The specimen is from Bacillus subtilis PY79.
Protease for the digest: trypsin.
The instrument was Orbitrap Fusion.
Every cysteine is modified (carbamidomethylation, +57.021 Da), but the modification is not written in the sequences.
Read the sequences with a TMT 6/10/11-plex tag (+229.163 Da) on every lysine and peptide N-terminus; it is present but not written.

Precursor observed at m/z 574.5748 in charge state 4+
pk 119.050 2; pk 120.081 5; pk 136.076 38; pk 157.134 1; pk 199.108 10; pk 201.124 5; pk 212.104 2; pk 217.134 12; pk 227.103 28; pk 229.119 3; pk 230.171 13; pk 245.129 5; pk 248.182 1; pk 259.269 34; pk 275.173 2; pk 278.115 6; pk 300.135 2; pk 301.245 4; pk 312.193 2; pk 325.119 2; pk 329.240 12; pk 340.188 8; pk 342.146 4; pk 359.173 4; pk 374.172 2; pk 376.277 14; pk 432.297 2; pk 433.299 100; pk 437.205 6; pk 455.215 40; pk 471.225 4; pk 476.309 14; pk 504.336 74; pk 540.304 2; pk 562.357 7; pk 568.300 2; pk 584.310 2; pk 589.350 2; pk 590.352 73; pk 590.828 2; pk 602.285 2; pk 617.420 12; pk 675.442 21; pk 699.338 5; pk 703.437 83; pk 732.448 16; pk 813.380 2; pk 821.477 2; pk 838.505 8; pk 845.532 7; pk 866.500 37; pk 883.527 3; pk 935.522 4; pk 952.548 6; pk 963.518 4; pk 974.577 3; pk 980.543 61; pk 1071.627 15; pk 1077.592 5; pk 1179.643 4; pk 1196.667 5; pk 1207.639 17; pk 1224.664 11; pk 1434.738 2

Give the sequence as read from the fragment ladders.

At charge 4+, a precursor m/z of 574.5748 gives a neutral mass of 2294.270 Da.

In the y series, reading runs from the C-terminus and begins at water plus a proton (19.018):
y1 376.277: +357.259 = K(+229.16)
y2 433.299: +57.022 = G
y3 504.336: +71.037 = A
y4 617.420: +113.084 = L/I
y5 732.448: +115.028 = D
y6 845.532: +113.084 = L/I
y7 974.577: +129.045 = E
y8 1071.627: +97.050 = P
The gap from the last y ion to the whole peptide (MH+) is 1223.65, which corresponds to a gap of unknown composition

b series read N-terminus first; origin at a proton (1.007):
b1 329.240: +328.233 = V with the terminal +229.16
b2 476.309: +147.069 = F
b3 590.352: +114.043 = N
b4 703.437: +113.085 = L/I
b5 866.500: +163.063 = Y
b6 980.543: +114.043 = N
b7 1077.592: +97.049 = P
b8 1224.664: +147.072 = F

Match = VFNLYNPFPEIDIAGK, mass (calc.) = 2294.272 Da. Note that the steps do not separate L from I.

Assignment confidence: 99%
Peak annotations:
120.081,imm F
136.076,imm Y
199.108,internal PE-28
201.124,internal ID-28
212.104,internal NP
217.134,internal PF-28
227.103,internal PE
229.119,internal ID
230.171,tag ion
245.129,internal PF
278.115,internal YN
301.245,a1
329.240,b1
340.188,internal PEI
359.173,internal NPF
374.172,internal FPE
376.277,y1
433.299,y2
455.215,internal PEID
471.225,internal PFPE
476.309,b2
504.336,y3
562.357,a3
568.300,internal PEIDI
584.310,internal PFPEI
590.352,b3
617.420,y4
675.442,a4
699.338,internal PFPEID
703.437,b4
732.448,y5
838.505,a5
845.532,y6
866.500,b5
952.548,a6
963.518,b6-17
974.577,y7
980.543,b6
1071.627,y8
1077.592,b7
1196.667,a8
1207.639,b8-17
1224.664,b8